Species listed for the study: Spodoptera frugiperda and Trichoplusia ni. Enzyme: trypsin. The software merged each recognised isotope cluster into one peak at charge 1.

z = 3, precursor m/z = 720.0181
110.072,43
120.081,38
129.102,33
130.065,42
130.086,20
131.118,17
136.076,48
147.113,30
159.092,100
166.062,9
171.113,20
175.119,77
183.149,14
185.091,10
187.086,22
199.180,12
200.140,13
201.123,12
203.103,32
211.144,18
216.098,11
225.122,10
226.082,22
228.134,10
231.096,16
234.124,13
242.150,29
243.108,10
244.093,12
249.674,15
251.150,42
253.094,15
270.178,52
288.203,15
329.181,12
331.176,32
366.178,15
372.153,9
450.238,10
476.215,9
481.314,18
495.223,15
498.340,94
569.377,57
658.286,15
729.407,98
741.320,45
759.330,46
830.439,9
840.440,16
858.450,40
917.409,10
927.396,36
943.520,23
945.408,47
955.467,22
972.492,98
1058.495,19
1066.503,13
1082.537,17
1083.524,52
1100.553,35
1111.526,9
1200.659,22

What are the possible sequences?
LHDEYTWLQNEC(cam)APLIR (prob. 0.99)

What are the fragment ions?
y1 175.119
y2 288.203
y4 498.340
y4^2+ 249.674
y5 569.377
y6 729.407
y7 858.450
y8 972.492
y9 1100.553
b2 251.150
b3 366.178
b4 495.223
b5 658.286
b6 759.330
b7 945.408
b8 1058.495
y4-NH3 481.314
y7-H2O 840.440
y8-NH3 955.467
y9-H2O 1082.537
y9-NH3 1083.524
b6-H2O 741.320
b7-H2O 927.396
int PL-CO 183.149
int PL 211.144
int NE-CO 216.098
int NE-H2O 226.082
int LQ 242.150
int QN 243.108
int NE 244.093
int HD 253.094
int QNE 372.153
imm H 110.072
imm Y 136.076
imm W 159.092

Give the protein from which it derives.
Xaa-Pro aminopeptidase ApepP (LOC118280984, A0A9R0EZF7, Spodoptera frugiperda), residues 692 to 708 (shared; other genes: 1).

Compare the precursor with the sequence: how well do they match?
Error +0.5 ppm vs. calculated m/z 720.0177.

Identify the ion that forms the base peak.
The m/z 159.092 peak is imm W, meaning the immonium ion of tryptophan.

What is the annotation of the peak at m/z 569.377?
The ion y5 gives the peak at m/z 569.377; it corresponds to the last 5 residues (APLIR), charge 1+.